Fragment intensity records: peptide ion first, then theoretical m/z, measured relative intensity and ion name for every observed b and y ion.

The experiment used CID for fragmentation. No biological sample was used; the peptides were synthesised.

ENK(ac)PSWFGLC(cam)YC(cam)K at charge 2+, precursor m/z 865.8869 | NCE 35
307.143 [0.04] "y2";
414.198 [0.13] "b3";
470.207 [0.07] "y3";
630.237 [0.28] "y4";
631.287 [0.04] "b10 2+";
659.291 [0.17] "y10 2+";
743.321 [0.05] "y5";
744.344 [0.24] "y11 2+";
784.362 [0.05] "b6";
800.343 [0.43] "y6";
801.366 [0.08] "y12 2+";
931.431 [0.05] "b7";
947.411 [0.47] "y7";
1101.536 [0.05] "b9";
1133.491 [0.13] "y8";
1220.523 [0.04] "y9";
1261.567 [0.02] "b10";
1317.575 [1.00] "y10";
1424.630 [0.01] "b11";
1487.681 [0.01] "y11";
1584.661 [0.02] "b12"

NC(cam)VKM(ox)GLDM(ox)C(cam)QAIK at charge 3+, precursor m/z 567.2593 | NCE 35
260.197 [0.21] "y2";
310.165 [0.03] "y5 2+";
325.143 [0.03] "b5 2+";
331.234 [0.09] "y3";
374.149 [0.02] "b3";
383.683 [0.08] "y6 2+";
410.196 [0.26] "b7 2+";
441.196 [0.22] "y7 2+";
459.293 [0.10] "y4";
467.710 [0.17] "b8 2+";
497.738 [0.08] "y8 2+";
502.244 [0.35] "b4";
526.249 [0.09] "y9 2+";
541.227 [0.15] "b9 2+";
599.767 [0.15] "y10 2+";
619.323 [0.19] "y5";
621.243 [0.05] "b10 2+";
649.280 [0.06] "b5";
663.814 [0.02] "y11 2+";
685.272 [0.09] "b11 2+";
706.301 [0.04] "b6";
713.349 [0.15] "y12 2+";
720.791 [1.00] "b12 2+";
766.359 [0.20] "y6";
777.333 [0.30] "b13 2+";
793.364 [0.07] "y13 2+";
819.385 [0.09] "b7";
881.386 [0.42] "y7";
934.412 [0.04] "b8";
1051.491 [0.04] "y9"

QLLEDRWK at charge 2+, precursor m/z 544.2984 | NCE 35
423.727 [0.20] "y6 2+";
471.246 [0.60] "b7 2+";
489.293 [1.00] "y3";
599.304 [0.20] "b5";
604.320 [0.40] "y4";
733.363 [0.60] "y5";
846.447 [1.00] "y6"

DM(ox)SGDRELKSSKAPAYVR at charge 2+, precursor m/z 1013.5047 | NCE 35
605.341 [0.08] "y5";
676.378 [0.05] "y6";
752.933 [0.70] "y13 2+";
804.473 [0.03] "y7";
807.294 [0.03] "b7";
838.958 [0.05] "y15 2+";
882.474 [0.09] "y16 2+";
891.505 [0.05] "y8";
926.449 [0.05] "b17 2+";
955.991 [1.00] "y17 2+";
978.537 [0.08] "y9";
1048.473 [0.02] "b9";
1106.632 [0.03] "y10";
1219.716 [0.06] "y11";
1348.758 [0.06] "y12";
1350.632 [0.02] "b12";
1421.669 [0.03] "b13";
1851.891 [0.03] "b17"

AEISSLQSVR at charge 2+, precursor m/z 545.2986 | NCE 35
175.119 [0.07] "y1";
201.087 [0.38] "b2";
274.187 [0.12] "y2";
301.685 [0.02] "y5 2+";
314.171 [0.24] "b3";
345.201 [0.02] "y6 2+";
361.219 [0.46] "y3";
388.717 [0.02] "y7 2+";
401.203 [0.18] "b4";
445.259 [1.00] "y8 2+";
488.235 [0.12] "b5";
489.278 [0.46] "y4";
509.780 [0.06] "y9 2+";
601.319 [0.17] "b6";
602.362 [0.33] "y5";
689.394 [0.41] "y6";
729.378 [0.20] "b7";
776.426 [0.95] "y7";
816.410 [0.07] "b8";
889.510 [0.48] "y8";
915.478 [0.08] "b9"

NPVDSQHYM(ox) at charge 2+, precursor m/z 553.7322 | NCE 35
166.053 [0.04] "y1";
212.103 [0.13] "b2";
311.171 [0.26] "b3";
329.117 [0.16] "y2";
389.678 [0.02] "b7 2+";
398.650 [0.01] "y6 2+";
426.198 [0.12] "b4";
448.184 [0.20] "y7 2+";
466.175 [0.16] "y3";
471.209 [0.08] "b8 2+";
496.711 [1.00] "y8 2+";
513.230 [0.10] "b5";
594.234 [0.08] "y4";
641.289 [0.03] "b6";
681.266 [0.32] "y5";
778.348 [0.21] "b7";
796.293 [0.94] "y6";
895.361 [0.25] "y7";
941.411 [0.08] "b8"

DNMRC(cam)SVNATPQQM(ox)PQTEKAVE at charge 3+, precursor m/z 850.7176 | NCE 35
318.166 [0.02] "y3";
432.179 [0.02] "b7 2+";
446.261 [0.07] "y4";
451.235 [0.03] "y8 2+";
489.200 [0.03] "b8 2+";
517.219 [0.04] "b4";
524.753 [0.08] "y9 2+";
575.304 [0.34] "y5";
588.782 [0.04] "y10 2+";
623.769 [0.03] "b11 2+";
652.811 [0.02] "y11 2+";
676.351 [0.08] "y6";
677.249 [0.04] "b5";
687.798 [0.04] "b12 2+";
701.338 [1.00] "y12 2+";
751.827 [0.38] "b13 2+";
764.281 [0.11] "b6";
787.380 [0.05] "y14 2+";
804.410 [0.04] "y7";
825.345 [0.38] "b14 2+";
863.350 [0.16] "b7";
873.871 [0.03] "b15 2+";
893.936 [0.03] "y16 2+";
901.463 [0.28] "y8";
937.901 [0.04] "b16 2+";
977.393 [0.12] "b8";
988.425 [0.09] "b17 2+";
1017.467 [0.03] "y18 2+";
1048.430 [0.23] "b9";
1052.946 [0.08] "b18 2+";
1095.518 [0.04] "y19 2+";
1116.993 [0.11] "b19 2+";
1149.478 [0.48] "b10";
1152.512 [0.42] "b20 2+";
1161.038 [0.06] "y20 2+";
1176.557 [0.02] "y10";
1202.046 [0.23] "b21 2+";
1246.530 [0.02] "b11";
1374.589 [0.02] "b12";
1401.668 [0.17] "y12";
1502.716 [0.02] "y13"

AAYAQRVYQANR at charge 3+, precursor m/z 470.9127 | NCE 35
143.081 [0.04] "b2";
306.145 [0.07] "b3";
326.164 [0.05] "y5 2+";
331.174 [0.06] "b6 2+";
360.199 [0.06] "y3";
377.182 [0.09] "b4";
380.709 [0.16] "b7 2+";
453.749 [0.17] "y7 2+";
462.240 [0.13] "b8 2+";
488.258 [0.12] "y4";
505.241 [0.04] "b5";
517.778 [0.26] "y8 2+";
526.270 [0.06] "b9 2+";
553.297 [0.41] "y9 2+";
561.788 [0.02] "b10 2+";
618.810 [0.04] "b11 2+";
634.828 [1.00] "y10 2+";
651.321 [0.17] "y5";
661.342 [0.02] "b6";
670.347 [0.11] "y11 2+";
760.410 [0.04] "b7"

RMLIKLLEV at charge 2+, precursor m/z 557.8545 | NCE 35
247.129 [0.07] "y2";
288.149 [0.03] "b2";
357.742 [0.02] "y6 2+";
360.213 [0.07] "y3";
378.252 [0.11] "b6 2+";
401.233 [0.13] "b3";
434.794 [0.25] "b7 2+";
473.297 [0.05] "y4";
479.804 [0.01] "y8 2+";
499.315 [0.46] "b8 2+";
514.317 [1.00] "b4";
601.392 [0.10] "y5";
642.412 [0.49] "b5";
714.476 [0.03] "y6";
755.496 [0.50] "b6";
827.560 [0.01] "y7";
868.580 [0.59] "b7";
958.601 [0.03] "y8";
997.623 [0.02] "b8"

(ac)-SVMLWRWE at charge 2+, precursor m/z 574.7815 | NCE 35
229.118 [0.04] "b2";
334.140 [0.35] "y2";
338.664 [0.01] "y4 2+";
360.159 [0.58] "b3";
395.206 [0.02] "y5 2+";
460.726 [0.26] "y6 2+";
473.243 [1.00] "b4";
490.241 [0.39] "y3";
501.255 [0.22] "b7 2+";
510.260 [0.20] "y7 2+";
659.322 [0.22] "b5";
676.320 [0.77] "y4";
789.404 [0.26] "y5";
815.423 [0.59] "b6";
920.445 [0.10] "y6";
1001.503 [0.40] "b7";
1019.513 [0.18] "y7"

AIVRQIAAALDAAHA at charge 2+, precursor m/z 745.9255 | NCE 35
227.114 [0.11] "y2";
298.151 [0.05] "y3";
334.672 [0.01] "y7 2+";
369.188 [0.11] "y4";
370.190 [0.02] "y8 2+";
412.261 [0.03] "b8 2+";
440.298 [0.03] "b4";
447.780 [0.07] "b9 2+";
484.215 [0.08] "y5";
504.322 [0.04] "b10 2+";
526.280 [0.03] "y11 2+";
561.835 [0.12] "b11 2+";
568.357 [0.03] "b5";
597.299 [0.13] "y6";
604.331 [0.02] "y12 2+";
632.872 [0.05] "b13 2+";
653.865 [0.04] "y13 2+";
668.336 [0.08] "y7";
681.441 [0.15] "b6";
701.402 [0.58] "b14 2+";
710.407 [0.21] "y14 2+";
739.373 [0.03] "y8";
752.478 [0.07] "b7";
810.410 [0.06] "y9";
823.515 [0.14] "b8";
894.552 [0.19] "b9";
923.495 [0.02] "y10";
1007.636 [0.16] "b10";
1051.553 [0.02] "y11";
1122.663 [0.40] "b11";
1193.700 [0.17] "b12";
1264.737 [1.00] "b13"